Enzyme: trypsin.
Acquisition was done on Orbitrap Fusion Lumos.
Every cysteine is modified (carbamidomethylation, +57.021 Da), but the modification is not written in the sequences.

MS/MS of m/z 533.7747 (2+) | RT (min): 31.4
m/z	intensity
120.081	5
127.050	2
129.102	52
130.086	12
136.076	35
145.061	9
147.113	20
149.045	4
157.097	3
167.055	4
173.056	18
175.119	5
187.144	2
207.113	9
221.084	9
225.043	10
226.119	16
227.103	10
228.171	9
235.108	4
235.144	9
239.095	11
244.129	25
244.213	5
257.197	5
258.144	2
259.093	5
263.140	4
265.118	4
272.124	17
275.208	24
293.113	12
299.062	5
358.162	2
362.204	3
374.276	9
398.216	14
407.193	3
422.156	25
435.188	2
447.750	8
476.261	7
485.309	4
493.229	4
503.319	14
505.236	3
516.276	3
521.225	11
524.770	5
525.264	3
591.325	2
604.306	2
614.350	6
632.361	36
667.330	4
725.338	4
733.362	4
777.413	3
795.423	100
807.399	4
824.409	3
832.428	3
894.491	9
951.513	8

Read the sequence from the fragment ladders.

The precursor has m/z 533.7747 and charge 2+, which gives a neutral mass of 1065.535 Da.

From a start of water plus a proton (19.018), the y ions read from the C-terminal end:
y1 147.113: +128.095 = K
y2 275.208: +128.095 = K
y3 374.276: +99.068 = V
y4 503.319: +129.043 = E
y5 632.361: +129.042 = E
y6 795.423: +163.062 = Y
y7 894.491: +99.068 = V
y8 951.513: +57.022 = G
How far from the last y ion to MH+? 115.03 = possibly D

The b ladder begins at 1.007 (a proton) and is read from the N-terminus:
b2 173.056: +172.049 = a gap, perhaps D + G
b3 272.124: +99.068 = V
b4 435.188: +163.064 = Y

Putting the steps together: [115.03]GVYEEVKK. This is not a full sequence.

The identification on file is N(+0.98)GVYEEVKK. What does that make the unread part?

The gap of 115.03 is N(+0.98), calculated 115.027.
Whole peptide: calculated 1065.534 Da, measured 1065.535.

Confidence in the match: 0.99
Annotated peaks: 795.423 y6; 129.102 y1-H2O; 632.361 y5; 136.076 imm(Y); 244.129 a3; 422.156 internal YEE; 275.208 y2; 147.113 y1; 173.056 b2; 272.124 b3; 398.216 y6++; 503.319 y4; 293.113 internal YE; 130.086 y1-NH3; 521.225 internal VYEE; 374.276 y3; 235.144 internal VY-CO; 145.061 a2; 228.171 internal VK; 894.491 y7; 951.513 y8; 447.750 y7++; 476.261 y8++; 614.350 y5-H2O; 524.770 precursor-H2O++; 257.197 y2-H2O; 259.093 internal EE; 265.118 internal YE-CO; 485.309 y4-H2O; 263.140 internal VY; 525.264 precursor-NH3++; 407.193 a4; 777.413 y6-H2O; 157.097 internal GV; 435.188 b4; 358.162 internal EEV